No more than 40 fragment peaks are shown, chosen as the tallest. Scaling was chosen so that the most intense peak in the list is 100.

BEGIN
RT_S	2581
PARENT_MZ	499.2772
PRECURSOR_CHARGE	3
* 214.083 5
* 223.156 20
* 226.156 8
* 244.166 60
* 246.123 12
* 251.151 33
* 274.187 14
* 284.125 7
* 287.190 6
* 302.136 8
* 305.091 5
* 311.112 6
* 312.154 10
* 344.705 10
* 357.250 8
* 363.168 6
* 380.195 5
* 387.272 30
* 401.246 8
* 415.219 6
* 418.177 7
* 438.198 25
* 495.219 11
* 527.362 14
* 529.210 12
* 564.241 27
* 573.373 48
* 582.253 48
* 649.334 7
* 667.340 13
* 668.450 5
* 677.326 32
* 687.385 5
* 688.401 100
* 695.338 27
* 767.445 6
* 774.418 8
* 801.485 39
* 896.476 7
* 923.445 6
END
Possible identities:
* HLEDSLIDK[+58.0055]LVR (moderate)
Precursor neutral mass: 1494.810 Da
Matched peaks: 688.401 (y5), 582.253 (b5), 573.373 (y4), 801.485 (y6), 251.151 (b2), 677.326 (b6-H2O), 387.272 (y3), 695.338 (b6), 564.241 (b5-H2O), 223.156 (a2), 274.187 (y2), 667.340 (a6), 495.219 (b4), 344.705 (y5^2), 302.136 (int. DK[+58.0055]), 401.246 (y6^2), 287.190 (y4^2), 415.219 (int. IDK[+58.0055]), 923.445 (b8), 380.195 (b3)

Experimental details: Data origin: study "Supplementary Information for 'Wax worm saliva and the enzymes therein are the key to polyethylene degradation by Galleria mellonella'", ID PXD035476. Taxon: Galleria mellonella. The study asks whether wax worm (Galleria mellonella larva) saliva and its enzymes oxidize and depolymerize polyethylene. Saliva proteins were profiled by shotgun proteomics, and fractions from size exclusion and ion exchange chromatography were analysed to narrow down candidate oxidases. Saliva diluted in Tris-Cl/NaCl/DTT/glycerol buffer; tryptic peptides separated on Easy-nLC 1000 with PepMap C18 (15 cm), 60 min gradient; Q Exactive HF, data-dependent top-15 HCD, positive mode; Sequest/Proteome Discoverer search. Experimental condition: material: saliva; time: larva; medium: beeswax. The protein sample was treated with trypsin for digestion. Instrument for these spectra: Q Exactive HF.